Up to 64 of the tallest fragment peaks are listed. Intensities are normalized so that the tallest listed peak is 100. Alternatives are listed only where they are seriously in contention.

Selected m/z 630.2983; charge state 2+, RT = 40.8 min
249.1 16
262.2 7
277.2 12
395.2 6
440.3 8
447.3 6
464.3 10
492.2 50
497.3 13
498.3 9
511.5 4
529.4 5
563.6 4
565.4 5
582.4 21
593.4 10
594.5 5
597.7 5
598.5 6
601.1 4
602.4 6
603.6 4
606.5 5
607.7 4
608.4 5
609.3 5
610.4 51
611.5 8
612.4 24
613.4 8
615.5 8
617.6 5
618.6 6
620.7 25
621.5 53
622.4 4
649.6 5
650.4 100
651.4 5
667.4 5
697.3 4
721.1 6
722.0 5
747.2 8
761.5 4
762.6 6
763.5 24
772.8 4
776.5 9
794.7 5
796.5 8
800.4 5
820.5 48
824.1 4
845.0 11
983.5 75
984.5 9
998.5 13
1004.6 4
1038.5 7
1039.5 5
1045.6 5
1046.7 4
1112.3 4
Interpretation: YLYGIGESN(+0.98)SR
Estimated probability: 98%
Chemical formula: C55H82N14O20
Calculated mass: 1258.5830 Da
Mass error: -0.7 ppm
Residues the ladder does not order: Y1-L2, S8-N9, S10-R11
What each peak is:
249.1 16 a2
262.2 7 y2
277.2 12 b2
395.2 6 ?
440.3 8 b3
447.3 6 y4-NH3
464.3 10 y4
492.2 50 y9++
497.3 13 b4
498.3 9 ?
511.5 4 ?
529.4 5 ?
563.6 4 ?
565.4 5 ?
582.4 21 a5
593.4 10 y5
594.5 5 y5 13C
597.7 5 ?
598.5 6 ?
601.1 4 ?
602.4 6 ?
603.6 4 ?
606.5 5 ?
607.7 4 ?
608.4 5 ?
609.3 5 ?
610.4 51 b5
611.5 8 b5 13C
612.4 24 ?
613.4 8 ?
615.5 8 ?
617.6 5 ?
618.6 6 ?
620.7 25 ?
621.5 53 precursor-H2O++
622.4 4 ?
649.6 5 ?
650.4 100 y6
651.4 5 y6 13C
667.4 5 b6
697.3 4 ?
721.1 6 ?
722.0 5 ?
747.2 8 ?
761.5 4 ?
762.6 6 ?
763.5 24 y7
772.8 4 ?
776.5 9 ?
794.7 5 ?
796.5 8 b7
800.4 5 ?
820.5 48 y8
824.1 4 ?
845.0 11 ?
983.5 75 y9
984.5 9 y9 13C
998.5 13 b9
1004.6 4 ?
1038.5 7 ?
1039.5 5 ?
1045.6 5 ?
1046.7 4 ?
1112.3 4 ?

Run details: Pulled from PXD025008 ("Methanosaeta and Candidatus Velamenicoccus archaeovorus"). Recorded for this sample: run type: fraction series; organism: Methanosaeta and Candidatus Velamenicoccus archaeovorus (enrichment culture); material: cells; medium: methanogenic medium with limonene as carbon source; fraction: gel slice 10. Digested with trypsin. Setup: LTQ Orbitrap Velos, CID. Fragment masses are of low resolution, good to about 0.5 m/z.